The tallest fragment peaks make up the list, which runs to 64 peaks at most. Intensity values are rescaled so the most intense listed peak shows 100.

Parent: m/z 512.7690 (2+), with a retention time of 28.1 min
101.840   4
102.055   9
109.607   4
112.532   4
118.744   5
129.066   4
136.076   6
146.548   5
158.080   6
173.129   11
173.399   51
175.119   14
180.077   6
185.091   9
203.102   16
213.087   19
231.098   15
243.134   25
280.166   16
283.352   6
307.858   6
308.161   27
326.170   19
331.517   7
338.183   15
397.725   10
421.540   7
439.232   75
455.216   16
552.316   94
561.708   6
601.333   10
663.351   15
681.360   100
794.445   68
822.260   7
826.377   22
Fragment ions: 175.119 = y1; 338.183 = y2; 439.232 = y3; 552.316 = y4; 681.360 = y5; 794.445 = y6; 397.725 = y6 2+; 231.098 = b2; 663.351 = y5-H2O; 213.087 = b2-H2O; 326.170 = b3-H2O; 455.216 = b4-H2O; 102.055 = a1; 203.102 = a2; 243.134 = int. LE; 136.076 = Imm-Y
Ranked matches:
  ETLEITYR: firm, 99%
Modified residues: none
Chemical formula: C45H73N11O16
Monoisotopic mass: 1023.5237 Da
Matched intensity: 70%
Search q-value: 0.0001
From protein: UvrABC system protein A (uvrA, A0A0D8FX64)
Taxon: Ferrimicrobium acidiphilum
Measured neutral mass: 1023.523 Da

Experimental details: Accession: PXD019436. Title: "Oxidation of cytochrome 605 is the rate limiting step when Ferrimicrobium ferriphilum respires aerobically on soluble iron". The sample material stems from Ferrimicrobium acidiphilum DSM 19497. Sample conditions: run type: fraction series; strain: DSM 19497; material: cells; fraction: basic reverse phase fraction 05. enzyme=trypsin. Instrument = Orbitrap Fusion; fragmentation = HCD.